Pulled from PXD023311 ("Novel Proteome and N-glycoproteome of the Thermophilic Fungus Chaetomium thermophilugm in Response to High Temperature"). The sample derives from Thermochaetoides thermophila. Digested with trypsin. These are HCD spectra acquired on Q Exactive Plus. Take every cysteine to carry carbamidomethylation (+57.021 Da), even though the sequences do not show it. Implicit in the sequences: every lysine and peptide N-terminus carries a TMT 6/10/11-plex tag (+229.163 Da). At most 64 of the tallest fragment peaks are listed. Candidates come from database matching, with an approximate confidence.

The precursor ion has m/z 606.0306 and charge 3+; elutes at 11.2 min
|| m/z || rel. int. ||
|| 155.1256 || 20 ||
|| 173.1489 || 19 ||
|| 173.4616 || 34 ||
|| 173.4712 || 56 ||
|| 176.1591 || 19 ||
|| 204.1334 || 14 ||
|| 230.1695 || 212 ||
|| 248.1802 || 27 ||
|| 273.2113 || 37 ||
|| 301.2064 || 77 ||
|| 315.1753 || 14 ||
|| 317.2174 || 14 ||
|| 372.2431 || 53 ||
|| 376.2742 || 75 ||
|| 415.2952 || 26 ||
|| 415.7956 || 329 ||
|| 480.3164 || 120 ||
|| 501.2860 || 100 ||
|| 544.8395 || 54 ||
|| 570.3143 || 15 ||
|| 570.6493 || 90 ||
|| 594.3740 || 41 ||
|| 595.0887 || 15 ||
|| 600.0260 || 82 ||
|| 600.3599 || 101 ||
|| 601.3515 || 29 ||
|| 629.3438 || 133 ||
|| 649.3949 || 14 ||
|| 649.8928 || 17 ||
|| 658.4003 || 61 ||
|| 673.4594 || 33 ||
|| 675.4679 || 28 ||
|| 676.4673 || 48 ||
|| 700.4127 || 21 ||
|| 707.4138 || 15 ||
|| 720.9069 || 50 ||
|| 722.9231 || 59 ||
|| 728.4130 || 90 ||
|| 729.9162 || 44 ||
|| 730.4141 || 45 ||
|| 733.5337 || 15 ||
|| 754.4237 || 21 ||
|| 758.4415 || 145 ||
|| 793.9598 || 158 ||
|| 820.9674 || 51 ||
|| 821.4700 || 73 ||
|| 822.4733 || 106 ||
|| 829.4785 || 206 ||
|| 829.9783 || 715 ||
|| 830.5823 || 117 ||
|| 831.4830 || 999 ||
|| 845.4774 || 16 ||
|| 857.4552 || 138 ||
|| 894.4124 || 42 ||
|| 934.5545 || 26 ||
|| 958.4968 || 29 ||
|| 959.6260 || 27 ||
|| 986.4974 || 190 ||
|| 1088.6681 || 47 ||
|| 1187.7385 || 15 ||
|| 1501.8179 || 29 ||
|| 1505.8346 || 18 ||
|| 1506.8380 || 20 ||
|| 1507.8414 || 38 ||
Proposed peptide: AAEQVEEPKK
Probability: 99%
Precursor error: -0.6 ppm; Cleavages seen: 9 of 9; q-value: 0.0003; Measured neutral mass: 1815.070 Da; Order taken from the database: none
Labelled peaks:
m/z 376.2742: y1
m/z 733.5337: y2
m/z 830.5823: y3
m/z 415.7956: y3++
m/z 959.6260: y4
m/z 480.3164: y4++
m/z 1088.6681: y5
m/z 544.8395: y5++
m/z 1187.7385: y6
m/z 594.3740: y6++
m/z 658.4003: y7++
m/z 722.9231: y8++
m/z 758.4415: y9++
m/z 301.2064: b1
m/z 372.2431: b2
m/z 501.2860: b3
m/z 629.3438: b4
m/z 728.4130: b5
m/z 857.4552: b6
m/z 986.4974: b7
m/z 720.9069: b9++
m/z 649.3949: y7-H2O++
m/z 649.8928: y7-NH3++
m/z 273.2113: a1
m/z 601.3515: a4
m/z 700.4127: a5
m/z 958.4968: a7
m/z 600.0260: p-H2O+++
m/z 600.3599: p-NH3+++
m/z 230.1695: intact tag